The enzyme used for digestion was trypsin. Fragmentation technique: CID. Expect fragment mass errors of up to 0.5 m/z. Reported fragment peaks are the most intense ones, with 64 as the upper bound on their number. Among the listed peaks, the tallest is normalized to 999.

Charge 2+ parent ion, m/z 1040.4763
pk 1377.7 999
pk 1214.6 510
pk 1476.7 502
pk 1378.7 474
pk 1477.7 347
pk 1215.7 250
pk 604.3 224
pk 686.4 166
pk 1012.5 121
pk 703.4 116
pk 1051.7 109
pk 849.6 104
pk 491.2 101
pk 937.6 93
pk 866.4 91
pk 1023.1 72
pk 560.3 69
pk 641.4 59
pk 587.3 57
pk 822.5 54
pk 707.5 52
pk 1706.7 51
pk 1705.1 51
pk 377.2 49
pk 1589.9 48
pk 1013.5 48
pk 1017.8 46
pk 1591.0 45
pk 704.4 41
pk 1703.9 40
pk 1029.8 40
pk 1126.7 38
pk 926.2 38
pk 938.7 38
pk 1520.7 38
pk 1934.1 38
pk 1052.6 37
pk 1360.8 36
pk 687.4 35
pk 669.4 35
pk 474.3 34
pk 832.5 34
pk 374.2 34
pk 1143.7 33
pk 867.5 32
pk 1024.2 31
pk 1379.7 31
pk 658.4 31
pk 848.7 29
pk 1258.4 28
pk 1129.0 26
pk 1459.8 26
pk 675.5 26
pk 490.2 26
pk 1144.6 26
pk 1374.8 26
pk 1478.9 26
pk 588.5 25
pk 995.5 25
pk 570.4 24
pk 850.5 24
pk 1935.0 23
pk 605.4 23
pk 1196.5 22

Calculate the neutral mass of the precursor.
Evaluating 2 × (m/z − 1.00728) gives 2078.938 Da.

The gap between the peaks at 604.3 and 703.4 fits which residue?
Between the peaks lies a gap of 99.1, matching valine (V), for which the residue mass is 99.1.

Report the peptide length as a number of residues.
Residue count: 16.

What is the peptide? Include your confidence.
#1 NDFNIVYYNDDFWNLK (confident)

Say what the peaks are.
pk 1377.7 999 y10
pk 1214.6 510 y9
pk 1476.7 502 y11
pk 1378.7 474 y10 13C
pk 1477.7 347 y11 13C
pk 1215.7 250 y9 13C
pk 604.3 224 b5
pk 686.4 166 b6-NH3
pk 1012.5 121 b8-NH3
pk 703.4 116 b6
pk 1051.7 109 y8
pk 849.6 104 b7-NH3
pk 491.2 101 b4
pk 937.6 93 y7
pk 866.4 91 b7
pk 1023.1 72 unknown
pk 560.3 69 y4
pk 641.4 59 unknown
pk 587.3 57 b5-NH3
pk 822.5 54 y6
pk 707.5 52 y5
pk 1706.7 51 b13
pk 1705.1 51 y13 13C
pk 377.2 49 b3
pk 1589.9 48 y12
pk 1013.5 48 b8-NH3 13C
pk 1017.8 46 unknown
pk 1591.0 45 y12 13C
pk 704.4 41 b6 13C
pk 1703.9 40 y13
pk 1029.8 40 unknown
pk 1126.7 38 b9-NH3
pk 926.2 38 y14(2+)
pk 938.7 38 y7 13C
pk 1520.7 38 b12
pk 1934.1 38 unknown
pk 1052.6 37 y8 13C
pk 1360.8 36 unknown
pk 687.4 35 b6-NH3 13C
pk 669.4 35 unknown
pk 474.3 34 b4-NH3
pk 832.5 34 unknown
pk 374.2 34 y3
pk 1143.7 33 b9
pk 867.5 32 b7 13C
pk 1024.2 31 unknown
pk 1379.7 31 unknown
pk 658.4 31 unknown
pk 848.7 29 unknown
pk 1258.4 28 unknown
pk 1129.0 26 unknown
pk 1459.8 26 y11-NH3
pk 675.5 26 a6
pk 490.2 26 unknown
pk 1144.6 26 b9 13C
pk 1374.8 26 unknown
pk 1478.9 26 unknown
pk 588.5 25 unknown
pk 995.5 25 unknown
pk 570.4 24 unknown
pk 850.5 24 b7-NH3 13C
pk 1935.0 23 unknown
pk 605.4 23 b5 13C
pk 1196.5 22 y9-H2O